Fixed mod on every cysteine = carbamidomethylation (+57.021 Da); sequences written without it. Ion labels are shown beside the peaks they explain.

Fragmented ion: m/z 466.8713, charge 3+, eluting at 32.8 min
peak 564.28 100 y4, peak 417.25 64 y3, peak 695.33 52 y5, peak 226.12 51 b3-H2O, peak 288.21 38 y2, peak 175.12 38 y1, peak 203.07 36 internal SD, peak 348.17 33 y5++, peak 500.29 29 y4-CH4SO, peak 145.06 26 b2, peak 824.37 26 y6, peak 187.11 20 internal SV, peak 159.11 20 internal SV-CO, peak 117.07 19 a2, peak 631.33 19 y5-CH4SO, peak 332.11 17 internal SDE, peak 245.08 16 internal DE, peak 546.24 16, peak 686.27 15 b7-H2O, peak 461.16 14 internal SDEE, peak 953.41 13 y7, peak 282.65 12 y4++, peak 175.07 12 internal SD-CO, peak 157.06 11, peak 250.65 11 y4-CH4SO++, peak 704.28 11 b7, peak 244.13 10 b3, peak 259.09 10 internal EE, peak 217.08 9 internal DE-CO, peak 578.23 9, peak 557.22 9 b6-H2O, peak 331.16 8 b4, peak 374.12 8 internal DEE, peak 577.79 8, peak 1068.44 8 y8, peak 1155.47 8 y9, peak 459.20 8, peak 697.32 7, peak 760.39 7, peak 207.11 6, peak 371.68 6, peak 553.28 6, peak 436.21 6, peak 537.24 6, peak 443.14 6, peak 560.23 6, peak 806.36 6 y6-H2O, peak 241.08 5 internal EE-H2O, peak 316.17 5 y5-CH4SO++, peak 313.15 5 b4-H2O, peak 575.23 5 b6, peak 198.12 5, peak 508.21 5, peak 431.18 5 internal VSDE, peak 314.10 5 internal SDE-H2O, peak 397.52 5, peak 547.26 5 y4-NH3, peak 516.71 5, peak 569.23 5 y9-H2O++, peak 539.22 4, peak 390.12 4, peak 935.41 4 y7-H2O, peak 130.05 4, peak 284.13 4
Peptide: GSVSDEEMM[Oxidation]ELR 0.99
Modifications: oxidation on M9
Chemical formula: C54H91N15O24S2
Theoretical neutral mass: 1397.5803 Da
Mass error: +8.4 ppm
Share of listed intensity explained: 85%
Bond coverage: 10 of 11
Organism: Homo sapiens
Residues whose order the peaks leave open: G1-S2

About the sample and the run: Sample: Homo sapiens. Peptides were generated by digestion with trypsin. The experiment used HCD for fragmentation.